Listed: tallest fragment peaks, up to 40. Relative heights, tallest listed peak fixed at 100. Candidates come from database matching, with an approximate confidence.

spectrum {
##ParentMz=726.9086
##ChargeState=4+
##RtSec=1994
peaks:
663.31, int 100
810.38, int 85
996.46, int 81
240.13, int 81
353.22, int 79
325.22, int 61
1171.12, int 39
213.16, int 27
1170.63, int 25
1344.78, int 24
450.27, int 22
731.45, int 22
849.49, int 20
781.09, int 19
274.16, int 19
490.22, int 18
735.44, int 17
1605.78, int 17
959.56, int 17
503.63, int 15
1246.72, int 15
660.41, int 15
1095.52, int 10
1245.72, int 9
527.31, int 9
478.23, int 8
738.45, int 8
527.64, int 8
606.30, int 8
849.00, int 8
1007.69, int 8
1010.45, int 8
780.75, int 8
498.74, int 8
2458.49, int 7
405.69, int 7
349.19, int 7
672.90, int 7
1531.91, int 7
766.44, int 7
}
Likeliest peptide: IVPAALPPLAEVKPQLTAVWFGQEMAK
Reliability: strong
Alternatives: none
PTMs: none; Share of listed intensity explained: 68%; Backbone bonds with an ion: 9 of 26; Species: Caulobacter vibrioides
Labelled peaks: 213.16 b2+, 240.13 internal PAA, 325.22 internal VKP, 349.19 y3+, 353.22 internal PAAL, 405.69 y7++, 450.27 internal PAALP, 478.23 y4+, 490.22 y8-NH3++, 498.74 y8++, 606.30 y5+, 663.31 y6+, 780.75 y21+++, 781.09 y21+++ isotope, 810.38 y7+, 996.46 y8+, 1095.52 y9+, 1170.63 y21++

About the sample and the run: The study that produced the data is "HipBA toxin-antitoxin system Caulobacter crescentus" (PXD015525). The sample was sourced from Caulobacter vibrioides NA1000. Recorded for this sample: strain: NA1000; material: cells; genotype: wild type; time: exponential phase; medium: PYE; extract: SCX fraction, IMAC phosphopeptide enrichment. Proteins were digested with trypsin. Setup: Q Exactive, HCD.